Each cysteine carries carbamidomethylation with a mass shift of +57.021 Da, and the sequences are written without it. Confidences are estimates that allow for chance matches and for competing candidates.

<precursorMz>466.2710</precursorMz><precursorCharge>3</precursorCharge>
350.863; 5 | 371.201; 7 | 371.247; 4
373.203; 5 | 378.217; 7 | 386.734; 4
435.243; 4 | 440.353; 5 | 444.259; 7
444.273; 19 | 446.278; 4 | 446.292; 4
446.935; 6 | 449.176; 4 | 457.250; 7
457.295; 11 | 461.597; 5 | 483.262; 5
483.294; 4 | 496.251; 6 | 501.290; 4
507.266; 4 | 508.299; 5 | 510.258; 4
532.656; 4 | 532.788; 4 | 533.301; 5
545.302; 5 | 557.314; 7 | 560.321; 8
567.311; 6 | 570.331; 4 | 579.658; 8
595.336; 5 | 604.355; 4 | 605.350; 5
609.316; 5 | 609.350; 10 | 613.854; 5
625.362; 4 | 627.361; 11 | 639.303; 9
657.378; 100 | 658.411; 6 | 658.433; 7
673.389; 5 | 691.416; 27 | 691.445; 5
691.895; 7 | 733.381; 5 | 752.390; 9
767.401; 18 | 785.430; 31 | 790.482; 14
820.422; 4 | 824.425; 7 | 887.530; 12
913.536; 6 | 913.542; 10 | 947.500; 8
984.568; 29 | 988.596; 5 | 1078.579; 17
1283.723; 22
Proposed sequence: IGIEAKQPNSAIR [99%]
Chemical formula: C60H105N19O19; Bond coverage: 9 of 12; Neutral mass: 1395.791 Da; Order not fixed by the main ion series: S10-R13
Peak identities: y4 446.278; int EAKQ 457.250; int PNSAI 483.262; y10^2+ 557.314; y5 560.321; y11-17^2+ 605.350; y11^2+ 613.854; y6 657.378; y7 785.430; y8 913.536; y9 984.568; y12 1283.723

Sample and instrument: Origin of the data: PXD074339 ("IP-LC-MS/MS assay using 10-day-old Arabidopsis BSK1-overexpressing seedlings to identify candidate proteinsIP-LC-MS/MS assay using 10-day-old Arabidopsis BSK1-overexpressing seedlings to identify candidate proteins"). Origin (species): Arabidopsis thaliana. The study seeks proteins that interact with the kinase BSK1 in Arabidopsis. Proteins were subjected to digestion with trypsin. The instrument was timsTOF Pro, and the fragmentation method was CID.